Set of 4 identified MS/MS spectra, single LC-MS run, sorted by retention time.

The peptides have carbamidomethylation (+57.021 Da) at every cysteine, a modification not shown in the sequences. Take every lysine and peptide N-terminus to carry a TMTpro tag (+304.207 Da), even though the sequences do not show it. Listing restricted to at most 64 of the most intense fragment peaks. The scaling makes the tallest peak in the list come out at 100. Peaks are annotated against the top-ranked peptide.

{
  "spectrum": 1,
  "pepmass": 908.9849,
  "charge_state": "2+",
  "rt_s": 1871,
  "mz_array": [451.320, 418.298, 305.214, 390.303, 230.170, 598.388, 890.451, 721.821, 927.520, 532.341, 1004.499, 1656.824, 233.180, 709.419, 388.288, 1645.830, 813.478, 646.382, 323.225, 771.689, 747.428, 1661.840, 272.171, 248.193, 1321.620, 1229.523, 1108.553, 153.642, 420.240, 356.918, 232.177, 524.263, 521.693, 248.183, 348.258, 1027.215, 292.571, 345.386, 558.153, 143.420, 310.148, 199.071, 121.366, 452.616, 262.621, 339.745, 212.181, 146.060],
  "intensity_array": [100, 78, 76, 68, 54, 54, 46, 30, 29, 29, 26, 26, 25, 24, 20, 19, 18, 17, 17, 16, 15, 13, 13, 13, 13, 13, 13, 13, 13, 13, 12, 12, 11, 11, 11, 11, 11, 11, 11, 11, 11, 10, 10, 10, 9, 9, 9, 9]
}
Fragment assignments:
y1	451.32
y2	598.39
y4	813.48
y5	927.52
b1	418.30
b2	532.34
b3	646.38
b5	890.45
b6	1004.50
y3-NH3	709.42
a1	390.30
cleaved tag	305.21
Match: INNEDNSQFK (near certain, 99%)
Elemental formula: C66[13C]14H127N17[15N]4O26; Order not fixed by the main ion series: E4-D5, S7-Q8

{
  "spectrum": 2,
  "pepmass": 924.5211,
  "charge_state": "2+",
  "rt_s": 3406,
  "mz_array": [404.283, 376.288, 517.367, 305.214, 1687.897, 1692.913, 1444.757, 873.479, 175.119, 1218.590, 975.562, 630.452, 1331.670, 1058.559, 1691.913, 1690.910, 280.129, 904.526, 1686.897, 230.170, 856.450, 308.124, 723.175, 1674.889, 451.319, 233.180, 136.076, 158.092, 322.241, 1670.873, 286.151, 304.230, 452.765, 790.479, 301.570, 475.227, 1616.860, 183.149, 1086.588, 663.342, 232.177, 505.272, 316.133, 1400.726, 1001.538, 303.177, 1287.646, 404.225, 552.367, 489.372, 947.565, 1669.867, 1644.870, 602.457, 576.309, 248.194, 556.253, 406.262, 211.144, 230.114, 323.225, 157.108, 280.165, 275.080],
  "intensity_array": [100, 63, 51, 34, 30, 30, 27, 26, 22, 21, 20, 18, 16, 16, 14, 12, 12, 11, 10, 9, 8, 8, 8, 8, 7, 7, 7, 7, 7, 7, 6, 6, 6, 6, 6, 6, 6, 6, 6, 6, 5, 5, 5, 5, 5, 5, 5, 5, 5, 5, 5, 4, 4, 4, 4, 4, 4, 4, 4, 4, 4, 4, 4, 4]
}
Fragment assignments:
y1	175.12
y2	303.18
y3	404.23
y4	505.27
y5	576.31
y6	663.34
y8	873.48
y10	1001.54
y11	1058.56
y12	1218.59
y13	1331.67
y14	1444.76
b1	404.28
b2	517.37
b3	630.45
b4	790.48
b6	904.53
b7	975.56
y1-H2O	157.11
y1-NH3	158.09
y2-NH3	286.15
y8-NH3	856.45
a1	376.29
a2	489.37
a3	602.46
a7	947.57
int PL-CO	183.15
int PL	211.14
int TQ	230.11
int CGG	275.08
cleaved tag	305.21
Match: VLLCGGAPLSATTQR (near certain, 99%)
Elemental formula: C73[13C]7H139N21[15N]2O24S; Protein: Fatty acid CoA ligase Acsl3 (Acsl3, Q63151); Order not fixed by the main ion series: P8-L9

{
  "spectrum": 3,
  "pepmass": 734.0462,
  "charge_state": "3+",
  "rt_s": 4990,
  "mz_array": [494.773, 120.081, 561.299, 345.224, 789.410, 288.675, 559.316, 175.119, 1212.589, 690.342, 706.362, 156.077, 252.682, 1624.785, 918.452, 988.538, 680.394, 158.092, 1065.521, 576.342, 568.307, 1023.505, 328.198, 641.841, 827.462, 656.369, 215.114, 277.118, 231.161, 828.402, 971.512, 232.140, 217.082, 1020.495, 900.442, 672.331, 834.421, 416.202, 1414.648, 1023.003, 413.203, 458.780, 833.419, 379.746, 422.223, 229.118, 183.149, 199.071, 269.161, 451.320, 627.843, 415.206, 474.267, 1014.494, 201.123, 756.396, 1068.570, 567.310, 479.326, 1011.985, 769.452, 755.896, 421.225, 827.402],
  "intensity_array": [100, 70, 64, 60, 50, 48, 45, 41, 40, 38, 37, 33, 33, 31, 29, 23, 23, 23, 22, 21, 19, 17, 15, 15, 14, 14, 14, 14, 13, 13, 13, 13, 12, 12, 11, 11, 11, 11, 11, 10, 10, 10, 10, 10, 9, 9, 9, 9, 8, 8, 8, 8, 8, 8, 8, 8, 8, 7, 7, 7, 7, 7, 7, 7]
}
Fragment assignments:
y1	175.12
y2	232.14
y3	345.22
y4	474.27
y5	561.30
y6	690.34
y7	789.41
y8	918.45
y9	1065.52
y10	1212.59
y12	1414.65
y14	1624.79
b1²⁺	231.16
b2	576.34
b2²⁺	288.68
b6	988.54
b6²⁺	494.77
b7²⁺	568.31
b8²⁺	641.84
b9²⁺	706.36
b10²⁺	755.90
y1-NH3	158.09
y2-NH3	215.11
y3-NH3	328.20
y6-H2O	672.33
y8-H2O	900.44
b2-NH3	559.32
b3-NH3	656.37
b4-NH3	769.45
b6-NH3	971.51
int ES-H2O	199.07
int LS	201.12
int ES	217.08
int EV	229.12
int FE	277.12
int DPLS	413.20
immonium F	120.08
b10²⁺ M+1	756.40
Match: RDPLSDFFEVESELGR (near certain, 99%)
Elemental formula: C91[13C]7H151N23[15N]2O32; Order not fixed by the main ion series: P3-L4, S5-D6

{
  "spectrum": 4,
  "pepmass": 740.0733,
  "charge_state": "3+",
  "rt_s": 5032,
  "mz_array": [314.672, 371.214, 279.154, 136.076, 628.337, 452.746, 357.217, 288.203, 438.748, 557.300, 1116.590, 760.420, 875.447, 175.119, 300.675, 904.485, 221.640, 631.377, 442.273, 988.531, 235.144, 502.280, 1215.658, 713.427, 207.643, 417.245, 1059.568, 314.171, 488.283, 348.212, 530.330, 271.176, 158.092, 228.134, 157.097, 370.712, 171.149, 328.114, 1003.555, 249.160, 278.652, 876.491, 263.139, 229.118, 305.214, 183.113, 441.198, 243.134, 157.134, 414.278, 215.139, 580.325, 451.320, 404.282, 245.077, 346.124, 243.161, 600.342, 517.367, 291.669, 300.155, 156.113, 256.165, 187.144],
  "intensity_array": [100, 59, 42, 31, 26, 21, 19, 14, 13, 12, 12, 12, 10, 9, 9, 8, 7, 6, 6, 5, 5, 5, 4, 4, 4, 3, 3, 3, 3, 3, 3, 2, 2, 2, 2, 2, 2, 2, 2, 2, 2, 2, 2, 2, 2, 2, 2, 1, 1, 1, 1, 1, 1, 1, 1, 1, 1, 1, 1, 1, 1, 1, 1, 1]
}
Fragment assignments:
y1	175.12
y2	288.20
y3	417.25
y4	530.33
y5	631.38
y6	760.42
y7	875.45
y8	988.53
y9	1059.57
y10	1116.59
y11	1215.66
b1	442.27
b1²⁺	221.64
b2	557.30
b2²⁺	279.15
b3	628.34
b3²⁺	314.67
b4²⁺	371.21
b5	904.49
b5²⁺	452.75
b6	1003.56
b6²⁺	502.28
b8²⁺	580.33
y1-NH3	158.09
y2-NH3	271.18
a1	414.28
a3	600.34
a5	876.49
int VG	157.10
int TL-CO	187.14
int TL	215.14
int VGA	228.13
int LD	229.12
int YV-CO	235.14
int LE	243.13
int DE	245.08
int VVG	256.17
int YV	263.14
int DAL	300.16
int DET-H2O	328.11
int DET	346.12
immonium Y	136.08
cleaved tag	305.21
Match: HDALYVVGALDETLELR (near certain, 99%)
Elemental formula: C93[13C]7H161N23[15N]2O31; Protein: Disco-interacting protein 2 homolog B (Dip2b, A0ABK0M0J6); Order not fixed by the main ion series: none

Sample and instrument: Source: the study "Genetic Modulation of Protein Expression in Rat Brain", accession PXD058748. organism=Rattus norvegicus. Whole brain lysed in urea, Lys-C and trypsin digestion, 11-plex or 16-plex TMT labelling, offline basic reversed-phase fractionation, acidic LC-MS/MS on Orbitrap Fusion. Sample details: material: whole brain. The peptides result from digestion with trypsin. Peptides were fragmented with HCD and the spectra were recorded on Orbitrap Fusion.